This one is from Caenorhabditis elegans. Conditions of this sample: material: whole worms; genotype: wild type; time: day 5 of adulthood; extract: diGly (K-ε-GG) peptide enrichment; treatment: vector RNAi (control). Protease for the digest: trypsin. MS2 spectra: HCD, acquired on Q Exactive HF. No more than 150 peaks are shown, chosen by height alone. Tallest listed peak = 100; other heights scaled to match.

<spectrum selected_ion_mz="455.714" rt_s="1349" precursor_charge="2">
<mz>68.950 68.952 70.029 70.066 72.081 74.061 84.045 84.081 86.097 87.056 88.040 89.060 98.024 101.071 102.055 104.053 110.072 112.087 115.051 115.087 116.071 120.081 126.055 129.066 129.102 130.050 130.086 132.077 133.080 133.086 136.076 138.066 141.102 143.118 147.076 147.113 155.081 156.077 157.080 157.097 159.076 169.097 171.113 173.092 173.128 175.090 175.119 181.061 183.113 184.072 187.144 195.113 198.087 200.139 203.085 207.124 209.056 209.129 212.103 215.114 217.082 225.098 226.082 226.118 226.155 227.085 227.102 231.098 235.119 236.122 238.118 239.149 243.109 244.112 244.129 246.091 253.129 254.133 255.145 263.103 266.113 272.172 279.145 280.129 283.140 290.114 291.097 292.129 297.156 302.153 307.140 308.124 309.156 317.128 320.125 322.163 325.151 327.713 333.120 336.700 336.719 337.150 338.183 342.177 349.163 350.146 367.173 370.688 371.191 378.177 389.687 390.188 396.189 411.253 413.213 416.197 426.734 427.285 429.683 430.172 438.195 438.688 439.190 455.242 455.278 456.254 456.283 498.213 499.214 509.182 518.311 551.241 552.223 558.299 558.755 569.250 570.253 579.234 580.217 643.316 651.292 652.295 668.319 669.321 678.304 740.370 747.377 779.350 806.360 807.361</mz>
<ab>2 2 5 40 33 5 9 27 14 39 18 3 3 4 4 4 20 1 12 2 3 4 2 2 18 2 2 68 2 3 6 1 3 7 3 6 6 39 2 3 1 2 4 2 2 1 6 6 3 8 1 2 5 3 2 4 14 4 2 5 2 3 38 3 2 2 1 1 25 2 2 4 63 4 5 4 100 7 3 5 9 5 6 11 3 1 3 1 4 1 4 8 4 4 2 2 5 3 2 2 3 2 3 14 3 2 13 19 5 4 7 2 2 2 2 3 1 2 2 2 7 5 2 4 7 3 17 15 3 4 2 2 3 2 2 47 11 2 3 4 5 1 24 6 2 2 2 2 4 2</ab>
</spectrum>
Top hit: NQVAMNPH [99%]
Specificity: one end was not made by the enzyme
What each peak is:
immonium P 70.066
immonium V 72.081
immonium Q-NH3 84.045
a1 87.056
immonium Q 101.071
immonium M 104.053
immonium H 110.072
y1-H2O 138.066
internal-VA-CO 143.118
y1 156.077
y1 M+1 157.080
internal-VA 171.113
internal-AM-CO 175.090
internal-AM 203.085
internal-NP 212.103
a2 215.114
b2-H2O 225.098
b2-NH3 226.082
b2-NH3 M+1 227.085
y2-H2O 235.119
y2-H2O M+1 236.122
b2 243.109
b2 M+1 244.112
internal-MN 246.091
y2 253.129
y2 M+1 254.133
internal-VAM 302.153
internal-AMN 317.128
b3-NH3 325.151
b3 342.177
y3-H2O 349.163
y3-NH3 350.146
y3 367.173
b4-NH3 396.189
b4 413.213
internal-VAMN 416.197
y4 498.213
y4 M+1 499.214
y5-NH3 552.223
y5 569.250
y5 M+1 570.253
y6-NH3 651.292
y6-NH3 M+1 652.295
y6 668.319
y6 M+1 669.321
y7-NH3 779.350